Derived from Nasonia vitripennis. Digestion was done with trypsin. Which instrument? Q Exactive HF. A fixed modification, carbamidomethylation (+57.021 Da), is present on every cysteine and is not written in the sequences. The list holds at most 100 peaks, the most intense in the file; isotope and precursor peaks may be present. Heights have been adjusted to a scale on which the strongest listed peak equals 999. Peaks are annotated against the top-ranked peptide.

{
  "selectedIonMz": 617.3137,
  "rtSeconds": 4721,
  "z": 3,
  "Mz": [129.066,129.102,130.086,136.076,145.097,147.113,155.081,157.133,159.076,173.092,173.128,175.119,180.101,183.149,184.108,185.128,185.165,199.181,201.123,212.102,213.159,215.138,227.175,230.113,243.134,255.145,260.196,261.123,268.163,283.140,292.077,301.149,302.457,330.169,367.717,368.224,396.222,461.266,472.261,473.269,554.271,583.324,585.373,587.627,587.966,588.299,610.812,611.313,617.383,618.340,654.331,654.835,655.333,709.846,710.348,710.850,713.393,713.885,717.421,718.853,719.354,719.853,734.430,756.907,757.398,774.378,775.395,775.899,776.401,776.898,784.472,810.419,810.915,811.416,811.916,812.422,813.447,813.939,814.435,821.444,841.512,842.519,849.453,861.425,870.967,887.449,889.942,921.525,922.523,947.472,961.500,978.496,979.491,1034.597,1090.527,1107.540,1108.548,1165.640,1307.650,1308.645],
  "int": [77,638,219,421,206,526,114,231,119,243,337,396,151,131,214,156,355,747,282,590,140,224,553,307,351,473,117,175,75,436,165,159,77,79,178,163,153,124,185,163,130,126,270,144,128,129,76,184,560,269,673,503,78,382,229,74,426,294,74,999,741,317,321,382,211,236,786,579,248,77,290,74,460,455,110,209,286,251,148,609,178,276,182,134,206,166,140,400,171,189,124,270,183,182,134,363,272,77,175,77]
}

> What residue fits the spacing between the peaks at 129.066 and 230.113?
The interval measures 101.047 and matches threonine (T), residue mass 101.048.

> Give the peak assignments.
147.11 = y1+; 260.20 = y2+; 734.43 = y6+; 367.72 = y6++; 849.45 = y7+; 978.50 = y8+; 1107.54 = y9+; 554.27 = y9++; 610.81 = y10++; 1307.65 = y11+; 654.33 = y11++; 718.85 = y12++; 775.40 = y13++; 810.92 = y14++; 861.43 = y15++; 889.94 = y16++; 129.07 = b2+; 230.11 = b3+; 301.15 = b4+; 129.10 = y1-H2O+; 130.09 = y1-NH3+; 1090.53 = y9-NH3+; 709.85 = y12-H2O++; 212.10 = b3-H2O+; 283.14 = b4-H2O+; 396.22 = b5-H2O+; 611.31 = precursor-H2O+++; 654.84 = y11++ isotope; 655.33 = y11++ 2nd isotope; 710.35 = y12-H2O++ isotope; 710.85 = y12-H2O++ 2nd isotope; 719.35 = y12++ isotope; 719.85 = y12++ 2nd isotope; 775.90 = y13++ isotope; 776.40 = y13++ 2nd isotope; 776.90 = y13++ 3rd isotope; 811.42 = y14++ isotope; 811.92 = y14++ 2nd isotope; 812.42 = y14++ 3rd isotope; 979.49 = y8+ isotope; 1108.55 = y9+ isotope; 1308.65 = y11+ isotope

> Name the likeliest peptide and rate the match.
AGTAIESIEEDFRNGLK (confidence 0.99)

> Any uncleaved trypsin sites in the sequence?
The peptide has 1, after R13.

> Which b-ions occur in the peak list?
b2, b3 and b4.

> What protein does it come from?
Alpha-actinin, sarcomeric (A0A7M7QDL0), residues 47 to 63 (shared; other genes: 2).